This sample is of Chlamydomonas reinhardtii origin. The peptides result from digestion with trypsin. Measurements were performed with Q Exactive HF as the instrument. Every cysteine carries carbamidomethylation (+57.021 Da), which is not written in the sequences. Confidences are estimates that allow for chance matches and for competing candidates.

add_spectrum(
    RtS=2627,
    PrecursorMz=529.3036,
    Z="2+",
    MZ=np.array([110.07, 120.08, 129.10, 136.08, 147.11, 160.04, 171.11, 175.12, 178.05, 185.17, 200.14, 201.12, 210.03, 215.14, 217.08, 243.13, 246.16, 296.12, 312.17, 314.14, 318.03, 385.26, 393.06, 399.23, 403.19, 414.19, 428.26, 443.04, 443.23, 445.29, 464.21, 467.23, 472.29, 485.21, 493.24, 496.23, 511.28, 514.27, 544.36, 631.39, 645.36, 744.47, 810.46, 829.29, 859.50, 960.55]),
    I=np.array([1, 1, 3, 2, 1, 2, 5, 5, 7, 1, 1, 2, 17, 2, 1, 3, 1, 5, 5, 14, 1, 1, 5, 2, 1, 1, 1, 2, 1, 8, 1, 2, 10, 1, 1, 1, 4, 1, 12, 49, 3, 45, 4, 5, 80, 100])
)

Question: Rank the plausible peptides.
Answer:
#1 PTDLSVAKAR | secure, 99%

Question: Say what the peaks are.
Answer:
y9: 960.55
y8: 859.50
y6: 631.39
y7: 744.47
b3: 314.14
y5: 544.36
y4: 445.29
a2: 171.11
y1: 175.12
b3-H2O: 296.12
internal LS: 201.12
y4-NH3: 428.26
internal TD: 217.08
y2: 246.16
internal AK: 200.14

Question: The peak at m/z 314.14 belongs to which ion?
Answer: Ion: b3. m/z: 314.14. Corresponds to the first 3 residues (PTD), charge 1+.

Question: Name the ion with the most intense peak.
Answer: The signal at m/z 960.55 corresponds to y9, namely the last 9 residues (TDLSVAKAR), charge 1+.

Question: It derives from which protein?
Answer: Uncharacterized protein (CHLRE_09g405500v5, A0A2K3DF70), residues 129 to 138.